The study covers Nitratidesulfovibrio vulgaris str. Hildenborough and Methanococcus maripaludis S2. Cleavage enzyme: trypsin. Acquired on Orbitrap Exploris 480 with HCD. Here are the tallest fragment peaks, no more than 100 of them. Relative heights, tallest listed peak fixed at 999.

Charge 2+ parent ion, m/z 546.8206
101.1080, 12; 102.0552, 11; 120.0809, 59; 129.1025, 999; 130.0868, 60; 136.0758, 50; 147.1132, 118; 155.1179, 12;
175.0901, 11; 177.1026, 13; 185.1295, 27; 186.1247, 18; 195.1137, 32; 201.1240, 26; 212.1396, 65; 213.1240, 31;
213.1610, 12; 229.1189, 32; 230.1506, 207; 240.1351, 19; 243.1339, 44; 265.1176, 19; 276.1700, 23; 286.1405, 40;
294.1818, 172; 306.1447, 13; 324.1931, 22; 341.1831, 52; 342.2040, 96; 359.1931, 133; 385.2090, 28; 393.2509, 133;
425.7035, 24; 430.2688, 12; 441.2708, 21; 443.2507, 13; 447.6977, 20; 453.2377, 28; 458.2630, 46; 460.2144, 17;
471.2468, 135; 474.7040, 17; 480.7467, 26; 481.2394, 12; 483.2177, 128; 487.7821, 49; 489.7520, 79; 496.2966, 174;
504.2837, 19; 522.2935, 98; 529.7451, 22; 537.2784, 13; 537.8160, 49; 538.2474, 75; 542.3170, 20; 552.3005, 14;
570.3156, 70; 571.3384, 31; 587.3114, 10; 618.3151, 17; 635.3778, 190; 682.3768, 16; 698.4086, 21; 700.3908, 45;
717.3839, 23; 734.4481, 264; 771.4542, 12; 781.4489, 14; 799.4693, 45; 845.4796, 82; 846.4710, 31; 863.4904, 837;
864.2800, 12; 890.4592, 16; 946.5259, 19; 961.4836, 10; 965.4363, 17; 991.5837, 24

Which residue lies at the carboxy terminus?
It is lysine (K).

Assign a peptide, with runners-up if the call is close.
{"TKEVLEVFK": "99%"}

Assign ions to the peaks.
ion	m/z
y1-H2O	129.10
y7	863.49
y6	734.45
b2	230.15
y5	635.38
y8(2+)	496.30
y2	294.18
int EVLE	471.25
b3	359.19
y3	393.25
y1	147.11
y4	522.29
int EVL	342.20
y7-H2O	845.48
b2-H2O	212.14
y1-NH3	130.09
F immonium	120.08
b3-H2O	341.18
y8-NH3(2+)	487.78
p-H2O(2+)	537.82
b4	458.26
b6	700.39
int LE	243.13
int EV	229.12
b2-NH3	213.12
y7-NH3	846.47
int EV-CO	201.12
y8	991.58
y2-H2O	276.17
int EVL-H2O	324.19
int VLEV	441.27
y4-H2O	504.28
b8	946.53
b6-H2O	682.38
b7-H2O	781.45
a4	430.27
int VL	213.16
K immonium	101.11
E immonium	102.06

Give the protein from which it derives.
Large ribosomal subunit protein uL4 (rpl4, P60846, Methanococcus maripaludis), residues 152 to 160.

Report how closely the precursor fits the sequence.
Using the theoretical m/z of 546.8186, one obtains an error of +3.6 ppm.

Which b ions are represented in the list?
b2, b3, b4, b6 and b8.